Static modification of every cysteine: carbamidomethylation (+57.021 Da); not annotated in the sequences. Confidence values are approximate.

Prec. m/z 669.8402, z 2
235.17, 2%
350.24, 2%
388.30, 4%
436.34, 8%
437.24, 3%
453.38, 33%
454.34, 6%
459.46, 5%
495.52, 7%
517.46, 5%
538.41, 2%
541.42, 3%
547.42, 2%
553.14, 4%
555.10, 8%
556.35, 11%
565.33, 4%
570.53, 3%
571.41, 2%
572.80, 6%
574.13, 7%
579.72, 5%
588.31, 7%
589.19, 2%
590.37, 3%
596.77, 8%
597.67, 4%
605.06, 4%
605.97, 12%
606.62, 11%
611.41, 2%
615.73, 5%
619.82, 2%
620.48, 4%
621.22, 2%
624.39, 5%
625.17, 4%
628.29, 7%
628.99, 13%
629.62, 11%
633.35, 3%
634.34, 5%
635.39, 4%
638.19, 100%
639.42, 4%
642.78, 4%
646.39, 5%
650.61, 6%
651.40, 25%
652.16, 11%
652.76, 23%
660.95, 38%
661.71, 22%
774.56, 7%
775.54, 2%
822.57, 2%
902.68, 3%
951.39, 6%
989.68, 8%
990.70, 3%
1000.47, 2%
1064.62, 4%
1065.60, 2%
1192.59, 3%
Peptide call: M(+15.99)SDSKKEELQK 99%
Modified residues: oxidation on M1; Monoisotopic mass: 1337.6497 Da; Error: +12.1 ppm; Share of listed intensity explained: 21%; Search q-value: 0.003; Measured neutral mass: 1337.666 Da; Order taken from the database: M1-S2
Fragment assignments: 388.30: y3; 517.46: y4; 646.39: y5; 774.56: y6; 902.68: y7; 989.68: y8; 235.17: b2; 350.24: b3; 565.33: b5; 822.57: b7; 951.39: b8; 1064.62: b9; 1192.59: b10; 547.42: b5-H2O; 596.77: y10^2+ or b10^2+; 660.95: parent-H2O^2+; 775.54: y6 isotope; 990.70: y8 isotope; 1065.60: b9 isotope

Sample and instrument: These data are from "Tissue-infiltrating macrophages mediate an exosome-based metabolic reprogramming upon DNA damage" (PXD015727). Taxon: Mus musculus. The proteins were cleaved with trypsin. Instrument used: LTQ Orbitrap. Fragments were measured at unit resolution, so match them within 0.5 m/z.